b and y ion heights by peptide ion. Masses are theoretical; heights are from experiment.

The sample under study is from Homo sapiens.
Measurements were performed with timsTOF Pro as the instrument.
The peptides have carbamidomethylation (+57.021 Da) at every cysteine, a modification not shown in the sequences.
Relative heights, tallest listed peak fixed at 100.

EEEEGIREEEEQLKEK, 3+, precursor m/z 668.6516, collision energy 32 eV
404.250=94 = y3
452.243=96 = y7^2
517.334=54 = y4
680.281=17 = b11^2
744.389=69 = y12^2
774.436=36 = y6
808.910=71 = y13^2
864.900=100 = b14^2
873.431=51 = y14^2
903.478=58 = y7
972.427=36 = b8
1032.521=36 = y8

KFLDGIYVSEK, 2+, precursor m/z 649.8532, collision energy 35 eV
276.155=15 = y2
276.171=35 = b2
363.187=100 = y3
389.255=18 = b3
462.256=17 = y4
504.282=55 = b4
561.303=19 = b5
625.319=68 = y5
674.387=66 = b6
738.403=10 = y6
795.425=68 = y7
837.451=60 = b7
910.452=72 = y8
936.519=6 = b8
1023.536=72 = y9
1023.551=11 = b9
1152.594=24 = b10
1170.604=56 = y10

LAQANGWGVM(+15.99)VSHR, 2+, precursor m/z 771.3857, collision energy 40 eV
312.178=25 = y2
313.187=46 = b3
384.224=23 = b4
399.210=50 = y3
498.267=3 = b5
498.278=34 = y4
555.289=10 = b6
645.314=40 = y5
741.368=16 = b7
744.382=18 = y6
798.389=6 = b8
801.404=100 = y7
897.458=9 = b9
987.483=16 = y8
1044.493=26 = b10
1044.504=36 = y9
1143.562=2 = b11
1158.547=25 = y10
1229.584=16 = y11
1230.594=6 = b12
1357.643=4 = y12
1367.652=4 = b13
1428.680=2 = y13

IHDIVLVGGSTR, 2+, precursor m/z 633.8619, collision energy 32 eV
251.150=94 = b2
276.167=41 = y2
366.177=56 = b3
420.220=27 = y4
477.242=73 = y5
479.261=80 = b4
576.310=100 = y6
578.330=31 = b5
689.394=75 = y7
691.414=37 = b6
788.462=93 = y8
790.482=18 = b7
901.547=33 = y9
1016.573=93 = y10
1153.632=5 = y11